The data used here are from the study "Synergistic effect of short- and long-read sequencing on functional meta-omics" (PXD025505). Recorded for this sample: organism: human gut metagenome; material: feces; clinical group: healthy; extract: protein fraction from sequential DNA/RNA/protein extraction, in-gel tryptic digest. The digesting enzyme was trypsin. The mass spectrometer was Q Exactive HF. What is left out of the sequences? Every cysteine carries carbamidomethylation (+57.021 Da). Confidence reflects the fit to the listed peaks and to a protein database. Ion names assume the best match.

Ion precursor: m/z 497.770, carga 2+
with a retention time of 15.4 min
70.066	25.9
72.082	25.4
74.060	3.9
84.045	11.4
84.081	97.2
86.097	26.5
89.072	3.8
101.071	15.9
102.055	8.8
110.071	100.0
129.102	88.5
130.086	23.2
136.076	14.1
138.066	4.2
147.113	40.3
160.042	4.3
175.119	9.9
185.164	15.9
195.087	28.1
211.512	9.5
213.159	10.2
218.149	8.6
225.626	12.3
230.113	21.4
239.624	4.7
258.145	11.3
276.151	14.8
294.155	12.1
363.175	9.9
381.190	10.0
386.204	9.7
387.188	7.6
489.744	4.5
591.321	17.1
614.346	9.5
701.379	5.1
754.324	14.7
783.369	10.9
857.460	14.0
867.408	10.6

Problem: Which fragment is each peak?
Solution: 70.07: Imm-P | 72.08: Imm-V | 84.05: Imm-E-H2O | 84.08: Imm-K-NH3 | 86.10: Imm-L/I | 101.07: Imm-Q | 102.06: Imm-E | 110.07: Imm-H | 129.10: y1-H2O | 130.09: y1-NH3 | 147.11: y1 | 195.09: b2 | 239.62: b5^2+ | 258.15: y2-H2O | 276.15: y2 | 294.16: b3 | 363.18: b4-H2O | 381.19: b4 | 386.20: y3-H2O | 387.19: y3-NH3 | 591.32: b6 | 614.35: y5 | 701.38: y6 | 857.46: y8

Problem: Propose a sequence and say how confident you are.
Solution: {"HGVSPIQEK": "firm, 99%"}

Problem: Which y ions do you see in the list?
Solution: y1, y2, y5, y6 and y8.

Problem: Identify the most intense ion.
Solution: The m/z 110.071 peak is Imm-H, meaning the immonium ion of histidine.

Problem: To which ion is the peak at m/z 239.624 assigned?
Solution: It is b5^2+ at m/z 239.624: the first 5 residues (HGVSP), charge 2+.

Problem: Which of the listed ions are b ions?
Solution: b2, b3, b4, b5 and b6.